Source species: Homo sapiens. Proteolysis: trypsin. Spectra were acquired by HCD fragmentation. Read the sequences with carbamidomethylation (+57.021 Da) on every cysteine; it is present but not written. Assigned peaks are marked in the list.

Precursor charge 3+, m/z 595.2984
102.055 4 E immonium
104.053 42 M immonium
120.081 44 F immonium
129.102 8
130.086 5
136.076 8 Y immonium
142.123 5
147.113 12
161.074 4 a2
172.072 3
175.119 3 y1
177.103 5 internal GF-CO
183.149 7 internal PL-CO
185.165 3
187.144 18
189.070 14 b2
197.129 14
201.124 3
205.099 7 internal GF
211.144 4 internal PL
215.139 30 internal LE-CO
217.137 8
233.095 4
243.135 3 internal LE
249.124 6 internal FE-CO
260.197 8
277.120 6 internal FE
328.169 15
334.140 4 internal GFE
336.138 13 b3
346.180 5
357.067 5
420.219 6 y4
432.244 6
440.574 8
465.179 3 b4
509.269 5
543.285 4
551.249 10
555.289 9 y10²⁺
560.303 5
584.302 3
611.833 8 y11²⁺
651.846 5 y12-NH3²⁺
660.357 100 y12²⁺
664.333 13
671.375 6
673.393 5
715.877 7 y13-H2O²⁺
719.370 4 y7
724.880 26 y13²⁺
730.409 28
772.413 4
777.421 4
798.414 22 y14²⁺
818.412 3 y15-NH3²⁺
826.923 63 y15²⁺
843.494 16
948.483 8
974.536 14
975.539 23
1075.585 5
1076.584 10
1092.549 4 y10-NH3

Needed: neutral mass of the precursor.
1782.873 Da, which is the difference m/z − 1.00728 multiplied by 3.

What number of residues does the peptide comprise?
Peptide length = 16 residues.

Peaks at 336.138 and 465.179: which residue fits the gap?
The residue matching the gap of 129.041 is glutamate (E), residue mass 129.043.

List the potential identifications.
MGFEPLAYRGLETGSR 0.99

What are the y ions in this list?
y1, y4, y7, y10, y11, y12, y13, y14 and y15.